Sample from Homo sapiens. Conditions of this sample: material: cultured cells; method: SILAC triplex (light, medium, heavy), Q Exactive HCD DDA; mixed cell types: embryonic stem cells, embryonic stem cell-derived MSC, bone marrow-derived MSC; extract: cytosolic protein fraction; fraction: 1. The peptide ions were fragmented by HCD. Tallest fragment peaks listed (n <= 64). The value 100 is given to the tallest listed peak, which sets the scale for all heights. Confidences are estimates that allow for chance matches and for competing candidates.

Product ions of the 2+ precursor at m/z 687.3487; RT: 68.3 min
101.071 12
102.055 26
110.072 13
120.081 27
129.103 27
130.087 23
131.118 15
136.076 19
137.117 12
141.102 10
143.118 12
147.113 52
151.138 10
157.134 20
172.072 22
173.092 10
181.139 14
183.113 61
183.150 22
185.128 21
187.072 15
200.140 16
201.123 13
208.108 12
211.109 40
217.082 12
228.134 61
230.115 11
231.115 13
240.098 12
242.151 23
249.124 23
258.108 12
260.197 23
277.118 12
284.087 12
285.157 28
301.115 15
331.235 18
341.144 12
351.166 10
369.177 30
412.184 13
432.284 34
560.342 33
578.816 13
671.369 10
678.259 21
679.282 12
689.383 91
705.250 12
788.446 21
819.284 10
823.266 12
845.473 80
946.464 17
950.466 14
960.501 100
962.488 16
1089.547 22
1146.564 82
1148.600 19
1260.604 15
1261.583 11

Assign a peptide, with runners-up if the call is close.
LNGEDGVEQTAIK
Chance of being right: 99%

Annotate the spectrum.
147.113 [y1]; 260.197 [y2]; 331.235 [y3]; 432.284 [y4]; 560.342 [y5]; 689.383 [y6]; 788.446 [y7]; 845.473 [y8]; 960.501 [y9]; 1089.547 [y10]; 1146.564 [y11]; 1260.604 [y12]; 228.134 [b2]; 285.157 [b3]; 129.103 [y1-H2O]; 130.087 [y1-NH3]; 671.369 [y6-H2O]; 211.109 [b2-NH3]; 200.140 [a2]; 157.134 [internal AI-CO]; 172.072 [internal NG]; 173.092 [internal TA]; 185.128 [internal AI]; 187.072 [internal GE]; 230.115 [internal QT]; 240.098 [internal EQ-H2O]; 258.108 [internal EQ]; 301.115 [internal NGE]; 101.071 [Imm-Q]; 102.055 [Imm-E]

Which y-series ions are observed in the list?
y1, y2, y3, y4, y5, y6, y7, y8, y9, y10, y11 and y12.

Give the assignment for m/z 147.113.
Ion: y1. m/z: 147.113. Corresponds to the last residue (K), charge 1+.

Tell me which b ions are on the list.
b2 and b3.

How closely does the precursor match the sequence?
A theoretical m/z of 687.3490 puts the error at -0.4 ppm.